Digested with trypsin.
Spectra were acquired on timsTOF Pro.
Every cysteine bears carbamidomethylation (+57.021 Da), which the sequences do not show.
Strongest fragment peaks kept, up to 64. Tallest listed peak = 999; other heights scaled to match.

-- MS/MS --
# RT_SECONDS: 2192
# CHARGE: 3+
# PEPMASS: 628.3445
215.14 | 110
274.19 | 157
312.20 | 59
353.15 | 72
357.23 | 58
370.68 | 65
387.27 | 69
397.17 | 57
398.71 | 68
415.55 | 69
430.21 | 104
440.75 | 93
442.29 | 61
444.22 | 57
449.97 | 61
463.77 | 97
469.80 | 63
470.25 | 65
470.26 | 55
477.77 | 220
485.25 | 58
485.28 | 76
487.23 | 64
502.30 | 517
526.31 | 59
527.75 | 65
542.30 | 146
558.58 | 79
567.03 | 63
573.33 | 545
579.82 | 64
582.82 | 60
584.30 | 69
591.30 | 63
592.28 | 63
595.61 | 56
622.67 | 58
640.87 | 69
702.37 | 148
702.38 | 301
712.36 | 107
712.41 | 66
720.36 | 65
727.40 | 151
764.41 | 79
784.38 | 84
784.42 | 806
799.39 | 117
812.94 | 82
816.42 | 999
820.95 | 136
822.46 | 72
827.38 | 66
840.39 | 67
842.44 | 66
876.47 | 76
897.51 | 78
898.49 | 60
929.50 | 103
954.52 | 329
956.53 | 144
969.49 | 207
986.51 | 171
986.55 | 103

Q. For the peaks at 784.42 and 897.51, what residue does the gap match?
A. gap=113.09; residue=leucine or isoleucine (L/I); residue mass=113.08

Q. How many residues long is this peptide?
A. Residue count: 17.

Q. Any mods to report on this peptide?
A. No modifications to list.

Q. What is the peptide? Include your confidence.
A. LEIKDQGIGINEADLVR (0.99)

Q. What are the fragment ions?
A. 215.14 is a2, 274.19 is y2, 387.27 is y3, 477.77 is b9++, 485.25 is y9-NH3++, 485.28 is y4-NH3, 502.30 is y4, 573.33 is y5, 582.82 is b11-NH3++, 622.67 is precursor-NH3+++, 702.38 is y6, 727.40 is b6, 764.41 is y14++, 784.42 is b7, 799.39 is y7-NH3, 816.42 is y7, 820.95 is y15++, 876.47 is y16-H2O++, 897.51 is b8, 929.50 is y8, 954.52 is b9, 969.49 is y9-NH3, 986.51 is y9